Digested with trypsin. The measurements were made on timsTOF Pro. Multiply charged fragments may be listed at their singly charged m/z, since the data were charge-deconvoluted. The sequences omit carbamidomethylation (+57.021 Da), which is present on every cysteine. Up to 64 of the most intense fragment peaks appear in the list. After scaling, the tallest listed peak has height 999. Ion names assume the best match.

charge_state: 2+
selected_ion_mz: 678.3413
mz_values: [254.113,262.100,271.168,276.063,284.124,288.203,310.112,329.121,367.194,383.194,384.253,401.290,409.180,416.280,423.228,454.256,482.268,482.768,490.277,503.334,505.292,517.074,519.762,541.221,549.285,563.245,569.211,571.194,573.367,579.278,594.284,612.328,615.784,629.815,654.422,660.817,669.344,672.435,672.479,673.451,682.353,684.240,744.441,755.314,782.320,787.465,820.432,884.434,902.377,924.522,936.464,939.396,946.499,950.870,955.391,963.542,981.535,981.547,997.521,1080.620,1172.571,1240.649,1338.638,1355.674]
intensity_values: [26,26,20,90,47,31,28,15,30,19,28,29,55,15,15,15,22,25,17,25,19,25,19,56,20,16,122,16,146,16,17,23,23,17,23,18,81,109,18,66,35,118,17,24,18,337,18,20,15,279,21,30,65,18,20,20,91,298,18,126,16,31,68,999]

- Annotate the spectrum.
  288.203 = y2 | 401.290 = y3 | 573.367 = y5 | 672.435 = y6 | 787.465 = y7 | 924.522 = y8 | 981.547 = y9 | 1080.620 = y10 | 1240.649 = y11 | 276.063 = b2 | 569.211 = b5 | 684.240 = b6 | 955.391 = b9 | 384.253 = y3-NH3 | 654.422 = y6-H2O | 454.256 = y8-NH3 2+ | 963.542 = y9-H2O | 482.268 = y9-H2O 2+ | 482.768 = y9-NH3 2+ | 541.221 = a5 | 669.344 = precursor-H2O 2+ | 1355.674 = precursor | 310.112 = int GHD | 409.180 = int VGHD

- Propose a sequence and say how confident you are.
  {"DCVGHDVATLLR": "confident"}

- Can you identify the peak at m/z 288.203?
  At m/z 288.203 the ion is y2, which denotes the last 2 residues (LR), charge 1+.

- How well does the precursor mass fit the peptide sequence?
  The computed m/z is 678.3404; the error is therefore +1.3 ppm.

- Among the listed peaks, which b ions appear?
  b2, b5, b6 and b9.

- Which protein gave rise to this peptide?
  Hexokinase-1 (Hk1, P17710), residues 683 to 694.